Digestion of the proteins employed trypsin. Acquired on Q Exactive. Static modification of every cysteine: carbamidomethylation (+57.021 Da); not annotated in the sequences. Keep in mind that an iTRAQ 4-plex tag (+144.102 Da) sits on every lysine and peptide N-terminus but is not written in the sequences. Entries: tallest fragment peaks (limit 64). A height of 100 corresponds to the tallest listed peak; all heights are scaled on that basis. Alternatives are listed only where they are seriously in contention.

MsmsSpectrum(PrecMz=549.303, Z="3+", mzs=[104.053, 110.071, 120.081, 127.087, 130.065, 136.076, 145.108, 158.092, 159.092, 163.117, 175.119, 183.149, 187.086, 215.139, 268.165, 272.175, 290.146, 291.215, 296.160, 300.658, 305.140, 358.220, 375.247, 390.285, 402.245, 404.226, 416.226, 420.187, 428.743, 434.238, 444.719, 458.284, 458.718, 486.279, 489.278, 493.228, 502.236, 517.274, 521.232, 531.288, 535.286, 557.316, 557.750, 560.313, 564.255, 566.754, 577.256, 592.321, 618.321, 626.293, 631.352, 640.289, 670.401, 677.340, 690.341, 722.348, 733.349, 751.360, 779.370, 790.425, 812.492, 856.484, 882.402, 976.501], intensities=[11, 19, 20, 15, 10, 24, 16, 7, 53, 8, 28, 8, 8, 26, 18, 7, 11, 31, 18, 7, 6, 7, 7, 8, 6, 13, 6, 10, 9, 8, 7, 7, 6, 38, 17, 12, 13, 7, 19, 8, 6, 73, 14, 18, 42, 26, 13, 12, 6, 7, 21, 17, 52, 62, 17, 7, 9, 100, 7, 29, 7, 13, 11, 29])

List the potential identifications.
1) VNQAIWLLCTGAR (prob. 99%)

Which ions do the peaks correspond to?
{"145.11": "tag ion", "158.09": "y(1)-NH3", "159.09": "imm. W", "175.12": "y(1)", "358.22": "b(2)", "404.23": "y(4)", "458.28": "a(3)", "486.28": "b(3)", "557.32": "b(4)", "564.26": "y(5)", "670.40": "b(5)", "677.34": "y(6)", "790.43": "y(7)", "856.48": "b(6)", "976.50": "y(8)"}

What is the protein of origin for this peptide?
Small ribosomal subunit protein uS7 (Rps5, P97461), residues 147 to 159.

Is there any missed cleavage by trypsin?
No, none.

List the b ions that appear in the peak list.
b2, b3, b4, b5 and b6.

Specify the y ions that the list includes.
y1, y4, y5, y6, y7 and y8.